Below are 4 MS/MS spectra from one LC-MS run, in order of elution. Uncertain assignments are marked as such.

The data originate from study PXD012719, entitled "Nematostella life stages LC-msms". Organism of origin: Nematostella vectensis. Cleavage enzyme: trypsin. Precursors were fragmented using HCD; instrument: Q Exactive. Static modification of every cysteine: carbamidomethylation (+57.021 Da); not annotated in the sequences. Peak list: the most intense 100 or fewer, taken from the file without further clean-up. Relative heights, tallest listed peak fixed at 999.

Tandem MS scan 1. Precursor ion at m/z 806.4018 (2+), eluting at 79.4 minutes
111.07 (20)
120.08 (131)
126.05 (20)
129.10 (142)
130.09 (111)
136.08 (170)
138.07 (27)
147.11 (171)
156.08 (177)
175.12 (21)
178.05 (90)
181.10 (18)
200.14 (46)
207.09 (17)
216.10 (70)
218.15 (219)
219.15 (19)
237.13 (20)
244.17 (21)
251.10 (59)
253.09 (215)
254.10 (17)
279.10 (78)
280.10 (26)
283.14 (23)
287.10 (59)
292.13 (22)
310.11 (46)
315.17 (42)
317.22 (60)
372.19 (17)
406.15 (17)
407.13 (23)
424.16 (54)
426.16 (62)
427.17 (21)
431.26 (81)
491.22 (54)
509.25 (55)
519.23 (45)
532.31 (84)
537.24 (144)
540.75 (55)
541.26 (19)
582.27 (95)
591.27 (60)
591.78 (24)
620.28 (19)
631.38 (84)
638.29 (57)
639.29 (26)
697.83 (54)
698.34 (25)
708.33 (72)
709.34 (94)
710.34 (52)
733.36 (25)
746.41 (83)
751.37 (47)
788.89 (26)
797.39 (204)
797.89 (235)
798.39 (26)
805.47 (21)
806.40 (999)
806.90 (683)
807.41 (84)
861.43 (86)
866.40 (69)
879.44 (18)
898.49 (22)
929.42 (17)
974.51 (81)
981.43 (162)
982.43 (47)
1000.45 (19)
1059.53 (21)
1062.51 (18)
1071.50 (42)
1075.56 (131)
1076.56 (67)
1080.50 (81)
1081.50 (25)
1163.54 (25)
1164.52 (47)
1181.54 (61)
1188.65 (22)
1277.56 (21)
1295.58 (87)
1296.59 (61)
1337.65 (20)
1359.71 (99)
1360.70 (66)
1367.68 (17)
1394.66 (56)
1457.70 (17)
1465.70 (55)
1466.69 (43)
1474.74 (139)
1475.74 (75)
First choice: HN[Deamidated]GNITLDDVTNVAK (confidence 0.99)
Molecular formula: C67H110N20O26
Precursor error: -0.6 ppm
Cleavages seen: 14 of 14
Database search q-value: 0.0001
Fragment assignments: 129.10 is y1-H2O; 130.09 is y1-NH3; 147.11 is y1; 200.14 is y2-H2O; 216.10 is int. TN; 218.15 is y2; 253.09 is b2; 254.10 is b2 iso1; 287.10 is int. N[Deamidated]GN; 310.11 is b3; 315.17 is int. VTN; 317.22 is y3; 406.15 is b4-H2O; 407.13 is b4-NH3; 424.16 is b4; 431.26 is y4; 491.22 is b9++; 509.25 is a5; 519.23 is b5-H2O; 532.31 is y5; 537.24 is b5; 540.75 is b10++; 541.26 is b10++ iso1; 582.27 is b11-H2O++; 591.27 is b11++; 591.78 is b11++ iso1; 620.28 is b6-H2O; 631.38 is y6; 638.29 is b6; 639.29 is b6 iso1; 697.83 is b13++; 698.34 is b13++ iso1; 746.41 is y7; 751.37 is b7; 797.39 is precursor-H2O++; 797.89 is precursor-NH3++; 798.39 is precursor-NH3++ iso1; 806.40 is precursor++; 806.90 is precursor++ iso1; 807.41 is precursor++ iso2; 861.43 is y8; 866.40 is b8; 974.51 is y9; 981.43 is b9; 982.43 is b9 iso1; 1075.56 is y10; 1080.50 is b10; 1081.50 is b10 iso1; 1163.54 is b11-H2O; 1164.52 is b11-NH3; 1181.54 is b11; 1188.65 is y11; 1277.56 is b12-H2O; 1295.58 is b12; 1296.59 is b12 iso1; 1359.71 is y13; 1394.66 is b13; 1457.70 is y14-NH3; 1465.70 is b14; 1474.74 is y14; 1475.74 is y14 iso1

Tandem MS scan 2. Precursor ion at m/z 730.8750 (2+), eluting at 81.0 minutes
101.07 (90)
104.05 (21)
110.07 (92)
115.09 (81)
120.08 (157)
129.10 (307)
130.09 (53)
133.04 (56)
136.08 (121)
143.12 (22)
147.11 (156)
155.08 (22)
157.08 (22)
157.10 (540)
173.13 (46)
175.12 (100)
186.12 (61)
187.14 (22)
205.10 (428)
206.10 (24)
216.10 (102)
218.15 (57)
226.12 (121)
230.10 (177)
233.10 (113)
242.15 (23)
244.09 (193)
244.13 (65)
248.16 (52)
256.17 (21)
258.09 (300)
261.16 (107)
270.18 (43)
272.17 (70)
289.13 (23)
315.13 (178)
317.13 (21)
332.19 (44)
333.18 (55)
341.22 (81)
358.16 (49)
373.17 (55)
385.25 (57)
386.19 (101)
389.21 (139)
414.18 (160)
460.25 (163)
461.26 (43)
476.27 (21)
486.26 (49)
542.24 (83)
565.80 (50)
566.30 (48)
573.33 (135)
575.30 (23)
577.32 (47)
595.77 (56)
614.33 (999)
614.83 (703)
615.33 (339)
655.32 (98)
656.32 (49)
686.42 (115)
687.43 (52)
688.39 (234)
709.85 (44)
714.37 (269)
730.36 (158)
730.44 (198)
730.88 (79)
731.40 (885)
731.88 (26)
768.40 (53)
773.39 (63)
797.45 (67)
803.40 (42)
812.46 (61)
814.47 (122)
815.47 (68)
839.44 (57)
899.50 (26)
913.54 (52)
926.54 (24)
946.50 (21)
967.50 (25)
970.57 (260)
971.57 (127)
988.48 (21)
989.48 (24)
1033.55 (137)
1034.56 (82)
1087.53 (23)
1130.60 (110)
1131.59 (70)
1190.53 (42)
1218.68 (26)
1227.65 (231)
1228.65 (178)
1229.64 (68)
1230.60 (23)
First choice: TMPCGVQILAGANK isolated at M+1 (confidence 0.99)
Molecular formula: C61H106N18O19S2
Cleavages seen: 12 of 13
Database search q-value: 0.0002
Organism: Nematostella vectensis
Fragment assignments: 101.07 is imm. Q; 104.05 is imm. M; 129.10 is y1-H2O; 130.09 is y1-NH3; 133.04 is imm. C(cam); 147.11 is y1; 205.10 is a2; 206.10 is a2 iso1; 233.10 is b2; 242.15 is int. LAG; 244.13 is y2-NH3; 261.16 is y2; 317.13 is int. CGV; 332.19 is y3; 341.22 is int. VQI; 389.21 is y4; 414.18 is int. PCGV; 460.25 is y5; 461.26 is y5 iso1; 542.24 is int. PCGVQ; 565.80 is y11++; 573.33 is y6; 614.33 is y12++; 614.83 is y12++ iso1; 615.33 is y12++ iso2; 655.32 is int. PCGVQI; 656.32 is int. PCGVQI iso1; 686.42 is y7; 687.43 is y7 iso1; 797.45 is y8-NH3; 814.47 is y8; 815.47 is y8 iso1; 913.54 is y9; 970.57 is y10; 971.57 is y10 iso1; 1130.60 is y11; 1227.65 is y12; 1228.65 is y12 iso1

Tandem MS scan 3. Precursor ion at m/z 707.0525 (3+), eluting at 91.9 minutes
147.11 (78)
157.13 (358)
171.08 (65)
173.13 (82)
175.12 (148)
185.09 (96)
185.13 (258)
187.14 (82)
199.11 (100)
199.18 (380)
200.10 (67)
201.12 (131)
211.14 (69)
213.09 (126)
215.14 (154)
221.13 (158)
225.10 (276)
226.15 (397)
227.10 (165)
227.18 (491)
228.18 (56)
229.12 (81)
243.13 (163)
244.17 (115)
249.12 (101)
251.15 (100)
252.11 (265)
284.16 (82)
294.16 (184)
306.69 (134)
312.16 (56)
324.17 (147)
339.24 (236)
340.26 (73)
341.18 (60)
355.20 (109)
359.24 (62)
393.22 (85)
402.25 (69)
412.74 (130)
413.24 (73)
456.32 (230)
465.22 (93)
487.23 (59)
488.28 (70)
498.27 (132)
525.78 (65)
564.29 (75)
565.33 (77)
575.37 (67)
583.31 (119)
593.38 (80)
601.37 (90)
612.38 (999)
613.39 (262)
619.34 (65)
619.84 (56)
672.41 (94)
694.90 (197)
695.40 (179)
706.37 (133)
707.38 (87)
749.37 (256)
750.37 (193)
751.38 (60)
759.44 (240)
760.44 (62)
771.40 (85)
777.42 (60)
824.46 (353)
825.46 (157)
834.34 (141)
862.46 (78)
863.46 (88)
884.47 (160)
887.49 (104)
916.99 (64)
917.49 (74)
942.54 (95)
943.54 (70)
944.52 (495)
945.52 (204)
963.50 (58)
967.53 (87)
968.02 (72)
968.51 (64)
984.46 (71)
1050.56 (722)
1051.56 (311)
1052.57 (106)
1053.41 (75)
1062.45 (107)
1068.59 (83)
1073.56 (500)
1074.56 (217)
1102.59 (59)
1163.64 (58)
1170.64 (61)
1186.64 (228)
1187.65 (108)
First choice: ALTSLEDPKIPEPDPLVQR isolated at M+1 (confidence 0.99)
Molecular formula: C94H156N24O31
Cleavages seen: 9 of 18
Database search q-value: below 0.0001
Organism: Nematostella vectensis
Fragment assignments: 157.13 is a2; 175.12 is y1; 185.13 is b2; 306.69 is y5++; 339.24 is int. PKI; 341.18 is int. DPK; 355.20 is b4-H2O; 402.25 is y3; 412.74 is y7++; 525.78 is y9++; 612.38 is y5; 613.39 is y5 iso1; 694.90 is y12++; 695.40 is y12++ iso1; 824.46 is y7; 825.46 is y7 iso1; 916.99 is y16++; 917.49 is y16++ iso1; 1050.56 is y9; 1051.56 is y9 iso1; 1052.57 is y9 iso2; 1068.59 is b10; 1163.64 is y10

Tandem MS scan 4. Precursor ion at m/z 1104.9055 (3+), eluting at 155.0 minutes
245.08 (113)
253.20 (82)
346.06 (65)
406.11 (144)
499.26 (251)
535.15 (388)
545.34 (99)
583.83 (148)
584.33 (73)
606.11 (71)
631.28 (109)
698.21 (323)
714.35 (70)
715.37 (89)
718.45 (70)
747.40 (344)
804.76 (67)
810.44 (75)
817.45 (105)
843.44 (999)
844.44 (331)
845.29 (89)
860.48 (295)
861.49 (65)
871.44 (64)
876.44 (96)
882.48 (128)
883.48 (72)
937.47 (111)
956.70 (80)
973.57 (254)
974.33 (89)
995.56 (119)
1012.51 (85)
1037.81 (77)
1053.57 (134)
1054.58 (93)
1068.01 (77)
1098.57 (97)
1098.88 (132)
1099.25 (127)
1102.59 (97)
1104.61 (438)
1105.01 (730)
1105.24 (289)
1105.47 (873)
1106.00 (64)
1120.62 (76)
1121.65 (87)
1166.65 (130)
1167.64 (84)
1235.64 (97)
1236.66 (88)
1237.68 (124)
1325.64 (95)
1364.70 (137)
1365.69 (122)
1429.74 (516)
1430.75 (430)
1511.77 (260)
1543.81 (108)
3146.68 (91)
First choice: RFPDDVIPIIAANMDTIGTFELAQALSQHK isolated at M+1 (confidence 0.55); or RFPDDVIPIIAAN[Deamidated]MDTIGTFELAQALSQHK (confidence 0.35)
The extra dalton could be deamidation or an isotope peak.
Organism: Nematostella vectensis
Fragment assignments (best match): 499.26 is y4; 583.83 is b10++; 584.33 is b10++ iso1; 631.28 is b5; 715.37 is y13++; 843.44 is b7; 844.44 is b7 iso1; 871.44 is y16-NH3++; 876.44 is b16-H2O++; 882.48 is y8; 883.48 is y8 iso1; 995.56 is y9; 1012.51 is b19-NH3++; 1053.57 is b9; 1054.58 is b9 iso1; 1098.57 is precursor-H2O+++; 1098.88 is precursor-NH3+++; 1166.65 is b10; 1237.68 is b11; 1429.74 is y13; 1430.75 is y13 iso1